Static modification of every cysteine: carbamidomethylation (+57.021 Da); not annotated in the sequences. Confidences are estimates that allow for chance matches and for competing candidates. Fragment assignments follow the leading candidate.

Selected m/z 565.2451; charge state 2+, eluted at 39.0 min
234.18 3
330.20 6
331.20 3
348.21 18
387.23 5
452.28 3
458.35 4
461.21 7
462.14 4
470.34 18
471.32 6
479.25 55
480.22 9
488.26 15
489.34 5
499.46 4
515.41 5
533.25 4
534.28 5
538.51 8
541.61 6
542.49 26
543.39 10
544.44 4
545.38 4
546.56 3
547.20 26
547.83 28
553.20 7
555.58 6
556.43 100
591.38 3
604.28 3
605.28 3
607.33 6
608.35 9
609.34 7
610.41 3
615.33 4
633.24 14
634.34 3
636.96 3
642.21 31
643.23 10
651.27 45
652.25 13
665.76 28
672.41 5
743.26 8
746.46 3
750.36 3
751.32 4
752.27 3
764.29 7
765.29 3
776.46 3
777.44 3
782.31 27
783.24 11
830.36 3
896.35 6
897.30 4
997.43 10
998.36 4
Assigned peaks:
234.18: y2
348.21: y3
479.25: y4
642.21: y5
743.26: y6
830.36: y7
387.23: b4
488.26: b5
651.27: b6
782.31: b7
896.35: b8
997.43: b9
330.20: y3-H2O
461.21: y4-H2O
470.34: b5-H2O
633.24: b6-H2O
764.29: b7-H2O
556.43: precursor-H2O(2+)
471.32: b5-H2O iso1
480.22: y4 iso1
489.34: b5 iso1
634.34: b6-H2O iso1
643.23: y5 iso1
652.25: b6 iso1
765.29: b7-H2O iso1
783.24: b7 iso1
897.30: b8 iso1
Matches:
#1 IDASTYMNTN	confident, 99%
Elemental formula: C46H72N12O19S | Precursor error: -0.1 ppm | Intensity explained: 63% | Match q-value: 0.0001 | Source protein: RNA helicase (CHLRE_17g719000v5, A8JIJ1) | Position in protein: 426-435 | Taxon: Chlamydomonas reinhardtii | Order not shown by the fragments: I1-A3

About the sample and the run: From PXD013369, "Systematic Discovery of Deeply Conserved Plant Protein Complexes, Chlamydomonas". The sample derives from Chlamydomonas reinhardtii. Digestion enzyme: trypsin. Fragmentation mode: CID. Fragment m/z values are accurate only to about 0.5.